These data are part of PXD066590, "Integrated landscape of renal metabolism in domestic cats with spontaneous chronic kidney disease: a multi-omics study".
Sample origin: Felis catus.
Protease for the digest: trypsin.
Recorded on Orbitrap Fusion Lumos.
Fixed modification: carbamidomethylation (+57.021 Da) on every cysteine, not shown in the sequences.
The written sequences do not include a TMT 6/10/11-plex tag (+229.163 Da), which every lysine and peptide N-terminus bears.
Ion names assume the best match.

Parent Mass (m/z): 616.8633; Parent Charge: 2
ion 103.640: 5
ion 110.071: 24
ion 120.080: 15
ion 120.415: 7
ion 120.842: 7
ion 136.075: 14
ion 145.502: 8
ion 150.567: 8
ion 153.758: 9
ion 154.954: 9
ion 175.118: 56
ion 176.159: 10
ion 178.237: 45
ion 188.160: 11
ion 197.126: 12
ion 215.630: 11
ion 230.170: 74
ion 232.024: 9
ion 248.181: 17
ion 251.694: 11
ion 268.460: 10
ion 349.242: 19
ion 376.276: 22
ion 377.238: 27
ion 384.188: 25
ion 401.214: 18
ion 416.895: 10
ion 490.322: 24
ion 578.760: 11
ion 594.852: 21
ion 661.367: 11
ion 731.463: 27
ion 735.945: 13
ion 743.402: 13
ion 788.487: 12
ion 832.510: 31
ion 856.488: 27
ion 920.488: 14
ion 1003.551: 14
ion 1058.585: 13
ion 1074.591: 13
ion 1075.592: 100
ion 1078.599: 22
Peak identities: 175.118 y1 +R, 401.214 y3 +PE, 743.402 y6 +QLT, 856.488 y7 +L, 377.238 b1 +F, 490.322 b2 +L, 731.463 b4 +QL, 832.510 b5 +T, 384.188 y3-NH3, 349.242 a1, 120.080 imm(F), 230.170 tag ion
Top candidate: FLQLTPER (95%)
Chemical formula: C54[13C]4H94N13[15N]O15; Intensity explained: 41%; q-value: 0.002; Source protein: Superoxide dismutase copper chaperone (CCS, A0ABI8AS91); Location: 105-112; Organism: Felis catus; Observed mass: 1231.712 Da; Stretches of unproven order: Q3-L4, P6-E7